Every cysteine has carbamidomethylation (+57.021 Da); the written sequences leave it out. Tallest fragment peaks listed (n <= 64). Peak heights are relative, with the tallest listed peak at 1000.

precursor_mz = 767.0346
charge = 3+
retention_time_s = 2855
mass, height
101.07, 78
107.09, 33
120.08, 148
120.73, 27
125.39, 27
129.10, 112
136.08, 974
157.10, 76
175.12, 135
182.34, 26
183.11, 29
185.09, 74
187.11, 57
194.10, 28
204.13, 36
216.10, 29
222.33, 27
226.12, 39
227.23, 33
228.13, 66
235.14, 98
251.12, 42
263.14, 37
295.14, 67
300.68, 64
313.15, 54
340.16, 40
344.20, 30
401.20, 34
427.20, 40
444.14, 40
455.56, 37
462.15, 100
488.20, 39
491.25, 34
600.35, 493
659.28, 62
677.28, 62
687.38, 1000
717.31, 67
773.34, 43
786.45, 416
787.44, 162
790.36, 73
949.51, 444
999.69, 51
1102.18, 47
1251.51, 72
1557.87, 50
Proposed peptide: SPQNSYLSGSDDVYVSPSQIR, 0.99
Chemical formula: C98H151N27O37
Calculated mass: 2298.0764 Da
Observed mass: 2298.082 Da
Residues the ladder does not order: S1-P2, S5-Y6, S8-D12, P17-I20
Peak labels: {"y1": 175.12, "y5": 600.35, "y5^2": 300.68, "y6": 687.38, "y6^2": 344.20, "y7": 786.45, "y8": 949.51, "b2": 185.09, "b3": 313.15, "b4": 427.20, "b6": 677.28, "b7": 790.36, "b12": 1251.51, "b3-18": 295.14, "b6-18": 659.28, "b7-17": 773.34, "a2": 157.10, "internal-VS": 187.11, "internal-SQ": 216.10, "internal-PQ": 226.12, "internal-VY-28": 235.14, "internal-VY": 263.14, "internal-PQN": 340.16, "imm Q": 101.07, "imm Y": 136.08}

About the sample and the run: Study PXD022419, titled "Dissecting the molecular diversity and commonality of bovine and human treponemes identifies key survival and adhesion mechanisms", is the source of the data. Recorded for this sample: organism: Treponema pedis; material: cell pellet. The proteins were cleaved with trypsin. The mass spectrometer used for acquisition was Q Exactive.